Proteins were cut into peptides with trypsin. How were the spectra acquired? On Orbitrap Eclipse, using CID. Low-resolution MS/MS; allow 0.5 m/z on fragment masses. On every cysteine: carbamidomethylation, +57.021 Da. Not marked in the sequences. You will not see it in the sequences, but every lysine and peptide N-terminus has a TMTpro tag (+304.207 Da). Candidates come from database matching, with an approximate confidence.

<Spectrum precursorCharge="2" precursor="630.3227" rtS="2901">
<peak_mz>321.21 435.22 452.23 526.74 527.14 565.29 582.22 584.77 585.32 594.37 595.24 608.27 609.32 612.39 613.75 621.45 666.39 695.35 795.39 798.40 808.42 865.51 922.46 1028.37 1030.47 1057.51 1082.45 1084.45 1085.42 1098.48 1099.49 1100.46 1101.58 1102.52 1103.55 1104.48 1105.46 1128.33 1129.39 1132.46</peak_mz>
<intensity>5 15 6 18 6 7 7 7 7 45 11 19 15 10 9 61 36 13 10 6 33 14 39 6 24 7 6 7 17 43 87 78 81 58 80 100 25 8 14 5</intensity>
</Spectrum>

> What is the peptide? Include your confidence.
CETLGGYR [very high, 99%]

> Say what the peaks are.
y(2)-NH3+ at 321.21, y(4)-NH3+ at 435.22, y(4)+ at 452.23, y(5)+ at 565.29, b(2)+ at 594.37, b(2)+ isotope at 595.24, prec-H2O++ at 621.45, y(6)+ at 666.39, b(3)+ at 695.35, y(7)+ at 795.39, b(4)+ at 808.42, b(5)+ at 865.51, b(6)+ at 922.46, a(7)+ at 1057.51, b(7)+ at 1085.42

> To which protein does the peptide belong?
Secreted protein (KY5_0778c, A0A291Q2S8), residues 78 to 85.

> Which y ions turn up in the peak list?
y4, y5, y6 and y7.

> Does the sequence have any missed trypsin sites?
Missed cleavages: none.

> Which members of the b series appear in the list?
b2, b3, b4, b5, b6 and b7.